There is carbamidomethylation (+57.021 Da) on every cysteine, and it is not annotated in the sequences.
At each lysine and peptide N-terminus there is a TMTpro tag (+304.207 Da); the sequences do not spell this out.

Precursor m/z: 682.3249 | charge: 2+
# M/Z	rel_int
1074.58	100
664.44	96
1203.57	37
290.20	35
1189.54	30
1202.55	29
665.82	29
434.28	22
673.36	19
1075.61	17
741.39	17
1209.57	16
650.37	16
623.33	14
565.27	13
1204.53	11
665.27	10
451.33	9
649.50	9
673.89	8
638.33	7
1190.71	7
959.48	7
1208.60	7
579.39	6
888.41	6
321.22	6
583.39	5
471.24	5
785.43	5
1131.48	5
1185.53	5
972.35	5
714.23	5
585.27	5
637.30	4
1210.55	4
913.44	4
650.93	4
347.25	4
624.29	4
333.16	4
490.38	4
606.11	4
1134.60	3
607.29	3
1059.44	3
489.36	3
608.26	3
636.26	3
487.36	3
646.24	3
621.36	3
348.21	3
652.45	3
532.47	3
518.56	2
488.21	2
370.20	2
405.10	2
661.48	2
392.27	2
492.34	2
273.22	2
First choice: SGYEFADDR
Confidence: 0.98
Next best: -
PTMs: only the fixed ones
Chemical formula: C53[13C]7H87N13[15N]2O21
Monoisotopic mass: 1362.6376 Da
Explained intensity: 38%
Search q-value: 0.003
Species: Homo sapiens
Residues the ladder does not order: G2-E4
Assignments:
y2-NH3 273.22
y2 290.20
b1 392.27
y3 405.10
y5 623.33
y5 isotope 624.29
parent-H2O++ 673.36
b4 741.39
b5 888.41
b6 959.48
y8 972.35
b7 1074.58
b7 isotope 1075.61
b8 1189.54
b8 isotope 1190.71

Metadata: The sample originates from Homo sapiens. Sample conditions: material: cultured cells; extract: OOPS interface (RNA-bound proteins); mixed conditions: mesothelioma patient-derived cell lines 7T, 8T, 13T and healthy primary control cells. The proteins were cleaved with trypsin. The instrument was Orbitrap Fusion Lumos, and the fragmentation method was CID. MS2 resolution: low (0.5 m/z tolerance).